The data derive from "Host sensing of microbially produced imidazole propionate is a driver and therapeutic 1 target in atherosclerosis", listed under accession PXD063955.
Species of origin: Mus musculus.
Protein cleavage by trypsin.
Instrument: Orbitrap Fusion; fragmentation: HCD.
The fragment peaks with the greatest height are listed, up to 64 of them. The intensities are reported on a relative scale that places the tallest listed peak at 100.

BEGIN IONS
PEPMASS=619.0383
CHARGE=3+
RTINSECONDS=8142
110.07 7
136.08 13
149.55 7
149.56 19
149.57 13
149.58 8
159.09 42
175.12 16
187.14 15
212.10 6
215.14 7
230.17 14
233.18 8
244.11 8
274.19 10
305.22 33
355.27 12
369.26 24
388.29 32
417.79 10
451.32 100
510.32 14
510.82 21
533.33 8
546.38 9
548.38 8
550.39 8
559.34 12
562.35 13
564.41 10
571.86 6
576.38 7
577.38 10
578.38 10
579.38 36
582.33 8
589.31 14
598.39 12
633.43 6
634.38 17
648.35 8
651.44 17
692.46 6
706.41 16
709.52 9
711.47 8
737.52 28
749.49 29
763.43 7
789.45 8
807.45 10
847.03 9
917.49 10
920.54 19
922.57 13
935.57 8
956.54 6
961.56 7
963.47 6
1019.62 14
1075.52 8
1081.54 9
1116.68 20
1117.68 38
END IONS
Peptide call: K(+304.21)SADTLWGIQK(+304.21) (75%) / (+304.21)-KSADTLWGIQK(+304.21) (20%)
Localization is not certain.
Protein match: L-lactate dehydrogenase A chain (Ldha, P06151) | Residues: 318-328 | Precursor neutral mass: 1854.093 Da
Fragment annotation under the best match:
451.32	y1
579.38	y2
692.46	y3
749.49	y4
935.57	y5
706.41	b4
807.45	b5
920.54	b6
582.33	b8^2+
562.35	y2-NH3
789.45	b5-H2O
159.09	W immonium
305.22	cleaved tag